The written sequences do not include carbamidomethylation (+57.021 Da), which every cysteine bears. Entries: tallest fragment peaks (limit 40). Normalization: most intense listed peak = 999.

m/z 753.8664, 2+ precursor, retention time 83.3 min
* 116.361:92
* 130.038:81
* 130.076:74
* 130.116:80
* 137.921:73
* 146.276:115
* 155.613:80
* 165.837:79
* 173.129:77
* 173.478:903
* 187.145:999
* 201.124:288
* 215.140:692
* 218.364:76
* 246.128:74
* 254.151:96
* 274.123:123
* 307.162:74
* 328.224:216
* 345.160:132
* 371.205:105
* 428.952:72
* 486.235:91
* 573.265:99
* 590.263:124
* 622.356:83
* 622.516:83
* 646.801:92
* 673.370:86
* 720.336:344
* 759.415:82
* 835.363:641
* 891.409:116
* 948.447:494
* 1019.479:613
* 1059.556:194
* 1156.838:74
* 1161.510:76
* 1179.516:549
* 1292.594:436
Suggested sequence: TILCAIDFSDHSK (confidence 99%)
Molecular formula: C65H103N17O22S | Theoretical neutral mass: 1505.7184 Da | Precursor mass error: -0.1 ppm | Matched intensity: 66% | Backbone bonds with an ion: 9 of 12 | Protein: Universal stress protein (DVU_1030, Q72D99) | Residues: 6-18 | Organism: Nitratidesulfovibrio vulgaris | Precursor neutral mass: 1505.718 Da | Residues whose order the peaks leave open: T1-I2, H11-K13
Identified fragments: 187.145 [a2], 215.140 [b2], 246.128 [LC-CO internal], 274.123 [LC internal], 328.224 [b3], 345.160 [LCA internal], 371.205 [y3], 486.235 [y4], 573.265 [y5], 590.263 [y10(2+)], 646.801 [y11(2+)], 720.336 [y6], 835.363 [y7], 948.447 [y8], 1019.479 [y9], 1161.510 [y10-H2O], 1179.516 [y10], 1292.594 [y11]

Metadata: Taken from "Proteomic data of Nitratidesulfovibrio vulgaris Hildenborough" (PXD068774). Species of origin: Nitratidesulfovibrio vulgaris str. Hildenborough. The peptides result from digestion with trypsin. How were the spectra acquired? On Orbitrap Fusion, using HCD.